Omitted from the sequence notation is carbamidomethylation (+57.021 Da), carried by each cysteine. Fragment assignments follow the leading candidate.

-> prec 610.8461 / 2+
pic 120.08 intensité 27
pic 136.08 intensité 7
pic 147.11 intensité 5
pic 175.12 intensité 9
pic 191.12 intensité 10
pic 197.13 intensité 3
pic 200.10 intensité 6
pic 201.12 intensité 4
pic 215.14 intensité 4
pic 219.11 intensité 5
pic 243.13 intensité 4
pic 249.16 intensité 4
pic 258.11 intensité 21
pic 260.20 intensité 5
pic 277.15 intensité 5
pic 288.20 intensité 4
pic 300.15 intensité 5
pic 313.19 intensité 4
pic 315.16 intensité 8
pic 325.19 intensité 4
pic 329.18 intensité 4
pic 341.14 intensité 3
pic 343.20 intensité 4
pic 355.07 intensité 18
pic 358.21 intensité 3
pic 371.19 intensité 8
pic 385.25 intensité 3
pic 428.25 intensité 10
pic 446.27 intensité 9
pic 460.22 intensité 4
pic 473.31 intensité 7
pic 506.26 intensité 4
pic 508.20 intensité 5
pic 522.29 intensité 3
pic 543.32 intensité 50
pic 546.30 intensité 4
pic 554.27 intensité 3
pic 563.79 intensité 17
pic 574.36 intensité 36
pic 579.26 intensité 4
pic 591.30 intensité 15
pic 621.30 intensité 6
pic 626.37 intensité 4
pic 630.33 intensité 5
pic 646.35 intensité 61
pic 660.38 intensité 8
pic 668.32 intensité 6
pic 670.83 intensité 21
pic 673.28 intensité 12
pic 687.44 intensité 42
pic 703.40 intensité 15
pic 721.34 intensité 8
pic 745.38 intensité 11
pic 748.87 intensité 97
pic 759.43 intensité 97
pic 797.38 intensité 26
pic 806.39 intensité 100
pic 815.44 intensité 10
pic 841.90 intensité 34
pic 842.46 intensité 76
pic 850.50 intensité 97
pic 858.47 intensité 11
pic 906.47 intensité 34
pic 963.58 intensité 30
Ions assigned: 147.11 is y1+ +K | 260.20 is y2+ +L | 473.31 is y4+ +NV | 574.36 is y5+ +T | 687.44 is y6+ +I | 850.50 is y7+ +Y | 963.58 is y8+ +L | 258.11 is b3+ +AGE | 371.19 is b4+ +L | 343.20 is a4+ | 300.15 is internal GEL | 315.16 is internal TNV | 329.18 is internal ITN | 428.25 is internal ITNV | 136.08 is imm Y
Candidate: AGELYITNVLK
Assignment confidence: 99%
Error: -2.9 ppm
Intensity explained: 25%
Backbone bonds with an ion: 7 of 10
Observed mass: 1219.678 Da
Stretches of unproven order: A1-E3, N8-V9

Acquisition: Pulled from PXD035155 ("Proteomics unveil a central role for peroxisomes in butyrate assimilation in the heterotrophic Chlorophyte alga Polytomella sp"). Sample source (organism): Polytomella sp. SAG 198.80. Total cell proteins stacked in 12% SDS-PAGE, in-gel trypsin digestion; nanoLC-MS/MS on Ultimate 3000 RSLCnano with C18 column (80 min gradient) and Q Exactive HF; label-free MS1 quantification. Digestion protease: trypsin. Source instrument: Q Exactive HF.